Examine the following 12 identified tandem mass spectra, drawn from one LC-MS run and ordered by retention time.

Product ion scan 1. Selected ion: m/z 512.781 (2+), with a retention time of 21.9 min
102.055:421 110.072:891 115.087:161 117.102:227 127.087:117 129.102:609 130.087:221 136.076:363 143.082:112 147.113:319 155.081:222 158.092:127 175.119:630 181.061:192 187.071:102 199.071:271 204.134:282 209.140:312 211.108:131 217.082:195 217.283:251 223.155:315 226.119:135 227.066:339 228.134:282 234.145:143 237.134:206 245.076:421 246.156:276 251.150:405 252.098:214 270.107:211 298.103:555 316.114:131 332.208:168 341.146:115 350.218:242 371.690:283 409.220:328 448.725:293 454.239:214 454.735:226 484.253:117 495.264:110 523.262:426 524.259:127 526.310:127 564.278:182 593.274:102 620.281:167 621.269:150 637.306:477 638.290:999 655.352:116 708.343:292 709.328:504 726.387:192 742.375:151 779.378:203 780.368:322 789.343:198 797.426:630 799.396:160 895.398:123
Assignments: 175.119: y1 +R, 526.310: y4 +HTL, 655.352: y5 +E, 726.387: y6 +A, 797.426: y7 +A, 228.134: b2 +VQ, 158.092: y1-NH3, 454.239: y8-H2O^2+, 454.735: y8-NH3^2+, 211.108: b2-NH3, 102.055: E immonium, 110.072: H immonium
Best match: VQAAEHTLR (firm)
Probable co-eluting peptide: EDAANNYAR/2 at m/z 512.23, with 245.076: b2, 246.156: y2, 316.114: b3, 409.220: y3, 523.262: y4, 637.306: y5, 708.343: y6, 779.378: y7

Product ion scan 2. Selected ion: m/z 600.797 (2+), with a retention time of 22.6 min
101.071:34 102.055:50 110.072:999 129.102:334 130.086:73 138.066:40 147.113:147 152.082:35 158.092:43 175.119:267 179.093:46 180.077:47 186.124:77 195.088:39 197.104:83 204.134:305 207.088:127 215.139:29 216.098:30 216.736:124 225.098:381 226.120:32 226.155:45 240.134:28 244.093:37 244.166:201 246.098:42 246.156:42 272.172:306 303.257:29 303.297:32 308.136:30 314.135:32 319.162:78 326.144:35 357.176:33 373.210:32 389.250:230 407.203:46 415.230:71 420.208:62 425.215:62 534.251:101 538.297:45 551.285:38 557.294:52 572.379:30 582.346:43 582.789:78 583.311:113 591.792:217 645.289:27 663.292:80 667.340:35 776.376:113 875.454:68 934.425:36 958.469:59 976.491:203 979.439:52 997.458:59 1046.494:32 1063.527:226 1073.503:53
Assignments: 147.113: y1 +K, 204.134: y2 +G, 319.162: y3 +D, 420.208: y4 +T, 534.251: y5 +N, 663.292: y6 +E, 776.376: y7 +L, 875.454: y8 +V, 976.491: y9 +T, 1063.527: y10 +S, 225.098: b2 +HS, 326.144: b3 +T, 425.215: b4 +V, 538.297: b5 +L, 667.340: b6 +E, 997.458: b9 +NTD, 129.102: y1-H2O, 130.086: y1-NH3, 186.124: y2-H2O, 645.289: y6-H2O, 1046.494: y10-NH3, 207.088: b2-H2O, 308.136: b3-H2O, 407.203: b4-H2O, 979.439: b9-H2O, 197.104: a2, 591.792: precursor-H2O^2+, 216.098: internal-NT, 244.093: internal-EN, 357.176: internal-LEN, 102.055: E immonium, 110.072: H immonium
Best match: HSTVLENTDGK (firm)

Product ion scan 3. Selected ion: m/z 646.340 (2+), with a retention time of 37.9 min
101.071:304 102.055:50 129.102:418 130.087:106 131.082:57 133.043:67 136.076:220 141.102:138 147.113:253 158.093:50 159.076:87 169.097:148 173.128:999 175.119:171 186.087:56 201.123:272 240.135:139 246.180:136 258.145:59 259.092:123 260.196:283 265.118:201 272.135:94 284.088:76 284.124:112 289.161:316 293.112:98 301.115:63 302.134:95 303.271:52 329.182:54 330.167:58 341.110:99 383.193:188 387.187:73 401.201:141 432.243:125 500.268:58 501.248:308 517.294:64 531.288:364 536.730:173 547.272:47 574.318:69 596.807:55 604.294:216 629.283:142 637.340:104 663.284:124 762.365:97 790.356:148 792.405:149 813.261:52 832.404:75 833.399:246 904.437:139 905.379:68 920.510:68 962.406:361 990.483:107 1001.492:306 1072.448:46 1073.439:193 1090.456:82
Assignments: 147.113: y1 +K, 792.405: y7, 920.510: y8 +K, 517.294: y9^2+ +I, 259.092: b2 +EE, 500.268: b4 +IK, 129.102: y1-H2O, 130.087: y1-NH3, 258.145: y2-NH3, 102.055: a1, 637.340: precursor-H2O^2+, 101.071: Q immonium
Best match: EEIKESLTSQK (good)
Probable co-eluting peptide: SIQGDGEGDGDLK/2 at m/z 645.79, with 201.123: b2, 260.196: y2, 329.182: b3, 432.243: y4, 547.272: y5, 604.294: y6, 790.356: y8, 905.379: y9, 962.406: y10, 1090.456: y11

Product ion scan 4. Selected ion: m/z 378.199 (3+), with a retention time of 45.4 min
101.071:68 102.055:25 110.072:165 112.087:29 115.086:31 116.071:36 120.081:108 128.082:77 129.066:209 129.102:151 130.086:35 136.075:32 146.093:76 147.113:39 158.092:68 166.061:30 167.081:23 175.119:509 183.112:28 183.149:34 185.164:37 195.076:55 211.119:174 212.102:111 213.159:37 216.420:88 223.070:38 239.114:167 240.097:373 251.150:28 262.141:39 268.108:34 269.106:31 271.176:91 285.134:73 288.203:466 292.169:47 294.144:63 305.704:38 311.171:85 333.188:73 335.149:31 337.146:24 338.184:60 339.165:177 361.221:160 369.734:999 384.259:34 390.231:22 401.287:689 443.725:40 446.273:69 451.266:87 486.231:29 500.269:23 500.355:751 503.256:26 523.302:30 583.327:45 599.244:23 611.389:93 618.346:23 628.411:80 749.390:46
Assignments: 147.113: y1 +K, 262.141: y2 +D, 390.231: y3 +K, 618.346: y5 +LD, 749.390: y6 +M, 443.725: y7^2+ +H, 129.102: y1-H2O, 130.086: y1-NH3, 110.072: H immonium, 120.081: F immonium
Best match: VFHMLDKDK (good)
Probable co-eluting peptide: AREEQTPLHIASR/4 at m/z 377.71, with 175.119: y1, 333.188: y3, 446.273: y4, 486.231: b4, 583.327: y5

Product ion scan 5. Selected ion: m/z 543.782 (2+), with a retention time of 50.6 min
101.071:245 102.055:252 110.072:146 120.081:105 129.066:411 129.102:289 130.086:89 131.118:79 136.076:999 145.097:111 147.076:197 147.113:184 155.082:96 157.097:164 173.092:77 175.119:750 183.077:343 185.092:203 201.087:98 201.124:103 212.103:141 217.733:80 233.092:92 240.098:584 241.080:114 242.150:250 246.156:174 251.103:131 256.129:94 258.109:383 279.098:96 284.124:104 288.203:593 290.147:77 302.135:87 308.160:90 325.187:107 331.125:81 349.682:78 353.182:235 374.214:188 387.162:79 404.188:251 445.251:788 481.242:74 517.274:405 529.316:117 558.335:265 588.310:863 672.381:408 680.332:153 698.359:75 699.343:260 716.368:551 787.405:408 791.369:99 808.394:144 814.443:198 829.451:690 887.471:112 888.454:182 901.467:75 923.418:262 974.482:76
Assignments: 175.119: y1 +R, 290.147: y2 +D, 404.188: y3 +N, 517.274: y4 +L, 588.310: y5 +A, 716.368: y6 +Q, 829.451: y7 +L, 258.109: b2 +EQ, 387.162: y3-NH3, 698.359: y6-H2O, 699.343: y6-NH3, 349.682: y6-H2O^2+, 240.098: b2-H2O, 241.080: b2-NH3, 353.182: b3-H2O, 481.242: b4-H2O, 102.055: a1, 101.071: Q immonium
Best match: EQLQALNDR (firm)

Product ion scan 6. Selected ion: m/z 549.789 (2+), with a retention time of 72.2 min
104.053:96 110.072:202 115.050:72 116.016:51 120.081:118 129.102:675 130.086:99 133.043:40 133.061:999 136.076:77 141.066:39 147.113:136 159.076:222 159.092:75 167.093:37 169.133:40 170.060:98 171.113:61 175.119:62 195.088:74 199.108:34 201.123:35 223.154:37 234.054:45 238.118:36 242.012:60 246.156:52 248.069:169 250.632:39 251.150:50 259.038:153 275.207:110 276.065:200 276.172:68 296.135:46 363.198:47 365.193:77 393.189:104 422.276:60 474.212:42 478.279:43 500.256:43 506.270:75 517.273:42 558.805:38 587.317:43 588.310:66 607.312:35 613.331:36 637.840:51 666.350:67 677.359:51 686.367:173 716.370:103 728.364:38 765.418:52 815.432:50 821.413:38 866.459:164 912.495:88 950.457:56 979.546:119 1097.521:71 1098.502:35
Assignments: 175.119: y1 +R, 246.156: y2 +A, 517.273: y5 +AAE, 588.310: y6 +A, 716.370: y7 +Q, 815.432: y8 +V, 912.495: y9 +P, 159.092: W immonium
Best match: WPVQAAAEAR (good)

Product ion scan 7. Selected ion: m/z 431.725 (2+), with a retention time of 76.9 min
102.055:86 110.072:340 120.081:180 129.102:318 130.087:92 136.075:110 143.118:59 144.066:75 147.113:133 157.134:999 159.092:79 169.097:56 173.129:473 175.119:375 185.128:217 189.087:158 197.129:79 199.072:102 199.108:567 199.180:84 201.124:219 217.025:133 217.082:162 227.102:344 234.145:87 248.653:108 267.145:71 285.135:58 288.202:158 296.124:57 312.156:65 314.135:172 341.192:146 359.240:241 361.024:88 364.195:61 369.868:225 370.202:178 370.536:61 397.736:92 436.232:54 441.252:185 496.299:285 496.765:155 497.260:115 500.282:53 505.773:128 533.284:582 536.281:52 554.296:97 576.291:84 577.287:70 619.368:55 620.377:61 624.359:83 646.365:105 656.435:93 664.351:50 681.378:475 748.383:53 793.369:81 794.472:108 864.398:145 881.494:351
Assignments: 175.119: y1 +R, 436.232: y3 +NF, 533.284: y4 +P, 267.145: y4^2+, 646.365: y5 +L, 217.082: b2 +DT, 199.072: b2-H2O, 312.156: b3-H2O, 189.087: a2, 120.081: F immonium
Best match: DTLPNFR (good)

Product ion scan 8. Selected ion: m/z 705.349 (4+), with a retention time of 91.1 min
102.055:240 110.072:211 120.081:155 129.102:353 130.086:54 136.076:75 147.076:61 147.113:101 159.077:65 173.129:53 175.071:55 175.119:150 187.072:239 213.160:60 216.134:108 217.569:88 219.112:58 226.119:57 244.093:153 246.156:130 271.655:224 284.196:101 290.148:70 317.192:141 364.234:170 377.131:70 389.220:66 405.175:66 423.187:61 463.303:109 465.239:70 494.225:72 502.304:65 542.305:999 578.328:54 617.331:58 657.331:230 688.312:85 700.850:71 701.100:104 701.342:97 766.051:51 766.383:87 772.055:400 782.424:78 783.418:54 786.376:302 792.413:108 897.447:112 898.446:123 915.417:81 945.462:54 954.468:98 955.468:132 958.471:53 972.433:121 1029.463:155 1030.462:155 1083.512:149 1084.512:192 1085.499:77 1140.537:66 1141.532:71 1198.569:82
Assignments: 147.113: y1 +K, 792.413: y7, 465.239: y8^2+ +H, 772.055: y20^3+, 175.071: b2 +SS, 377.131: b4 +DS, 945.462: b17^2+, 129.102: y1-H2O, 130.086: y1-NH3, 147.076: a2, 700.850: precursor-H2O^4+, 701.100: precursor-NH3^4+, 102.055: E immonium, 110.072: H immonium, 120.081: F immonium
Best match: SSDSKPPSC[Carbamidomethyl]SERPLTLFHTVQSTEK (good)

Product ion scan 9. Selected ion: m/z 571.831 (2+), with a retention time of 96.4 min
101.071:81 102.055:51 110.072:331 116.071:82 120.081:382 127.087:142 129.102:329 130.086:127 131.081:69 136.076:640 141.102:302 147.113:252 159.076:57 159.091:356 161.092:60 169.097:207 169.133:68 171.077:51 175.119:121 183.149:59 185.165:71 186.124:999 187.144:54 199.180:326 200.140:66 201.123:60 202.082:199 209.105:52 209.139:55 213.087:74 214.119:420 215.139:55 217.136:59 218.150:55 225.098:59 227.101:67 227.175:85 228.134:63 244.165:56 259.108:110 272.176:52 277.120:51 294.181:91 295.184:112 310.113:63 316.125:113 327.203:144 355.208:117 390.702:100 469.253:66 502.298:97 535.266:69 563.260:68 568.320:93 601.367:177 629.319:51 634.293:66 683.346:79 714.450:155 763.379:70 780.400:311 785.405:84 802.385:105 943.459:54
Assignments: 147.113: y1 +K, 502.298: y5, 601.367: y6 +V, 714.450: y7 +I, 202.082: b2 +SN, 316.125: b3 +N, 129.102: y1-H2O, 130.086: y1-NH3, 186.124: y2-H2O
Best match: SNNLIVANLGK (good)

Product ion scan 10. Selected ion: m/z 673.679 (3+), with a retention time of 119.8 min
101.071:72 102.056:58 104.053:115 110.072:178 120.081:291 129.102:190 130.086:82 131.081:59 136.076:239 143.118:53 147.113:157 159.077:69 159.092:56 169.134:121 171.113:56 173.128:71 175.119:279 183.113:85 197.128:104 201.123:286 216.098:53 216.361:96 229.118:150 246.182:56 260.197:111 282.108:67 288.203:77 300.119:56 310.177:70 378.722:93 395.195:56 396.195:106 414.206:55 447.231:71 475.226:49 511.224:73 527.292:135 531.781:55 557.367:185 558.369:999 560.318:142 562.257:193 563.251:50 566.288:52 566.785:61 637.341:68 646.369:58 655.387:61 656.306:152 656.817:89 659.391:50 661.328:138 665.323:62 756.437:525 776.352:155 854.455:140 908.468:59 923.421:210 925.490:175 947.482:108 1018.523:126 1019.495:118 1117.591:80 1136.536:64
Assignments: 175.119: y1 +R, 447.231: y4 +TGN, 560.318: y5 +I, 659.391: y6 +V, 756.437: y7 +P, 378.722: y7^2+, 201.123: b2 +VT, 183.113: b2-H2O, 173.128: a2, 101.071: Q immonium, 104.053: M immonium
Best match: VTQATSSASADMLPVITGNR (good)

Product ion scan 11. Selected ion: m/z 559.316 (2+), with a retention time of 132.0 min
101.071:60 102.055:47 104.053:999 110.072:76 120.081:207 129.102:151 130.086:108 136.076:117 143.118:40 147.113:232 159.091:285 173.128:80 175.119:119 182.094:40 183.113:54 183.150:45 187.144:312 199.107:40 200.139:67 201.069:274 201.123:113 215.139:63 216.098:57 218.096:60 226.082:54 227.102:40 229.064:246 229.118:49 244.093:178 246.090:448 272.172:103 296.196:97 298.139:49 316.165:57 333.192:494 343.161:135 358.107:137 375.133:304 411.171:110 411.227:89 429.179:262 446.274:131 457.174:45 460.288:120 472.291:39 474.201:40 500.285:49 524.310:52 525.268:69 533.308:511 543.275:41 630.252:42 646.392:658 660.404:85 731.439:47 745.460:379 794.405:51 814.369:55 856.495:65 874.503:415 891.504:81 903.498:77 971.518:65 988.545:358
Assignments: 147.113: y1 +K, 903.498: y7, 215.139: b2 +TI, 971.518: b8, 129.102: y1-H2O, 130.086: y1-NH3, 500.285: y8-NH3^2+, 187.144: a2, 102.055: E immonium, 159.091: W immonium
Best match: TINWTLLEK (good)
Probable co-eluting peptide: MNEVISLWK/2 at m/z 560.30, with 246.090: b2, 333.192: y2, 375.133: b3, 446.274: y3, 474.201: b4, 533.308: y4, 646.392: y5, 745.460: y6, 874.503: y7, 988.545: y8

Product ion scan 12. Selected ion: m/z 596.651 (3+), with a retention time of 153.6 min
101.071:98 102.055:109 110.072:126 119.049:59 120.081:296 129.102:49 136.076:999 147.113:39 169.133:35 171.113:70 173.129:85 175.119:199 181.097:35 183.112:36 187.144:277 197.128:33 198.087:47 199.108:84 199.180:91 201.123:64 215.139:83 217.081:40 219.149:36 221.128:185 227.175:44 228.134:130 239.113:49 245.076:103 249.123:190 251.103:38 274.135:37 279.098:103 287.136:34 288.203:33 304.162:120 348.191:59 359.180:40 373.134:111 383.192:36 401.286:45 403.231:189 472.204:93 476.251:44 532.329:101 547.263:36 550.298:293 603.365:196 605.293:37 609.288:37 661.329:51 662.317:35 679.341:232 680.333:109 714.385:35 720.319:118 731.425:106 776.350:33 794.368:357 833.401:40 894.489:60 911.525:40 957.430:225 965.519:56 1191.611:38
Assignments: 175.119: y1 +R, 288.203: y2 +L, 401.286: y3 +L, 532.329: y4 +M, 603.365: y5 +A, 731.425: y6 +Q, 894.489: y7 +Y, 965.519: y8 +A, 1191.611: y10 +PE, 215.139: b2 +TL, 197.128: b2-H2O, 187.144: a2, 383.192: internal-PTPS, 609.288: internal-PTPSPE, 101.071: Q immonium, 102.055: E immonium, 136.076: Y immonium
Best match: TLPTPSPEAYQAMLLR (firm)

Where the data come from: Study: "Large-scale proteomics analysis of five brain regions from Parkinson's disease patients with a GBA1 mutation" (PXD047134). The sample originates from Homo sapiens. Conditions of this sample: material: brain tissue; clinical group: idiopathic Parkinson's disease. Proteolytic enzyme: trypsin. Acquisition: HCD on Q Exactive HF.